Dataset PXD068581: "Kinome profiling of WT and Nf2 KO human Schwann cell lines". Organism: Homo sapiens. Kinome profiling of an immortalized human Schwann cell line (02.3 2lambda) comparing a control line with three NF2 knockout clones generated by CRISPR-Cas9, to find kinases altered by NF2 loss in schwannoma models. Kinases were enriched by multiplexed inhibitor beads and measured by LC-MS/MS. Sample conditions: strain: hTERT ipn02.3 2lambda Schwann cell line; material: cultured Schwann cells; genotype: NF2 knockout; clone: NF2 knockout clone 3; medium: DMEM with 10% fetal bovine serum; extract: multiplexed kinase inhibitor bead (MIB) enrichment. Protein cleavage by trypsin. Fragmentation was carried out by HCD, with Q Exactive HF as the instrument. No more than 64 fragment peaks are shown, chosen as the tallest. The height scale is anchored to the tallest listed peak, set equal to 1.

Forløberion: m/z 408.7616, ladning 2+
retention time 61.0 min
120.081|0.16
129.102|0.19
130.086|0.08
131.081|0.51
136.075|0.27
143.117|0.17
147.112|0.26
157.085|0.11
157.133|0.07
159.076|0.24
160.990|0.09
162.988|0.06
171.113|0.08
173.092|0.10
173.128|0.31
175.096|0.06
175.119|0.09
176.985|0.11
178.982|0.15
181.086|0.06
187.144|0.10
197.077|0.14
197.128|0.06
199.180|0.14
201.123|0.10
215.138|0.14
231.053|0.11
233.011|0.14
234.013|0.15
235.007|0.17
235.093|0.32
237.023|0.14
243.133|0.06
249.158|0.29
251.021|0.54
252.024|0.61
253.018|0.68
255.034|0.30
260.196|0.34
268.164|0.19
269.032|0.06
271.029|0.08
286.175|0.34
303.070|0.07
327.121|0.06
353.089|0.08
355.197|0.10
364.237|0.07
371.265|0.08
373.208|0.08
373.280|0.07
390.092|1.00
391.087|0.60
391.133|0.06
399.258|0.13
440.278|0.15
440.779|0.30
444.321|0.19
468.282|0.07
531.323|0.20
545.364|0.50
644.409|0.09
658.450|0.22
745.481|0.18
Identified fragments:
129.102 → y(1)-H2O
130.086 → y(1)-NH3
131.081 → a(2)
147.112 → y(1)
159.076 → b(2)
260.196 → y(2)
268.164 → LTA-H2O internal
286.175 → LTA internal
355.197 → b(4)-H2O
364.237 → y(7)-H2O++
373.208 → b(4)
373.280 → y(3)
399.258 → LTAI internal
444.321 → y(4)
545.364 → y(5)
658.450 → y(6)
745.481 → y(7)
Ranked matches:
1) ASLTAILK	0.99
PTMs: none | Monoisotopic mass: 815.5117 Da | Share of listed intensity explained: 29% | Bond coverage: 7 of 7 | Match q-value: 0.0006 | Organism: Homo sapiens | Precursor neutral mass: 815.509 Da